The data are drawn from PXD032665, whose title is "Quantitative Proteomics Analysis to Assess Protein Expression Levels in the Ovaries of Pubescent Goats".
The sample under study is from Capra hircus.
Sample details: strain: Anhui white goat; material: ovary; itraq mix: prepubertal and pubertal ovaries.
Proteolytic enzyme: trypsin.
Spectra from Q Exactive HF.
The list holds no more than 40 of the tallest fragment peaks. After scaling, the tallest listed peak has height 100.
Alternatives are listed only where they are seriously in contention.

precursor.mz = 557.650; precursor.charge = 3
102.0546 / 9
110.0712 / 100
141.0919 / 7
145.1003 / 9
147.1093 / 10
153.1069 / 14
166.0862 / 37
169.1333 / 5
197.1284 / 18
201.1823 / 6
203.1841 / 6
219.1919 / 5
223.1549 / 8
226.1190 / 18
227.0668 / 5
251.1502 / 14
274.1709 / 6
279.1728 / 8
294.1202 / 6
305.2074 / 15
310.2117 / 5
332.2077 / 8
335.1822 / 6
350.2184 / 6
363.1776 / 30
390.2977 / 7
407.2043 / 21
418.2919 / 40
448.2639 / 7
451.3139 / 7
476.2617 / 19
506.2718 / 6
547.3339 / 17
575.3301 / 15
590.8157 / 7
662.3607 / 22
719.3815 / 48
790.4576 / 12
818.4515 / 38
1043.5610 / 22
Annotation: 166.0862 -> y1 +F; 279.1728 -> y2 +L; 418.2919 -> b1 +(+304.21)-I; 547.3339 -> b2 +E; 662.3607 -> b3 +D; 719.3815 -> b4 +G; 818.4515 -> b5 +V; 1043.5610 -> b7 +PQ; 590.8157 -> b8^2+ +H; 390.2977 -> a1; 790.4576 -> a5; 169.1333 -> int VP-28; 197.1284 -> int VP; 223.1549 -> int HL-28; 226.1190 -> int PQ; 251.1502 -> int HL; 350.2184 -> int HLV; 363.1776 -> int PQH; 476.2617 -> int PQHL; 575.3301 -> int PQHLV; 102.0546 -> imm(E); 110.0712 -> imm(H)
Top hit: (+304.21)-IEDGVPQHLVLF 99%
Modified residues: an iTRAQ 8-plex tag on the N-terminus; Theoretical neutral mass: 1669.9346 Da; Matched intensity: 77%; Termini: one end was not made by the enzyme; Order not fixed by the main ion series: P6-Q7, L9-V10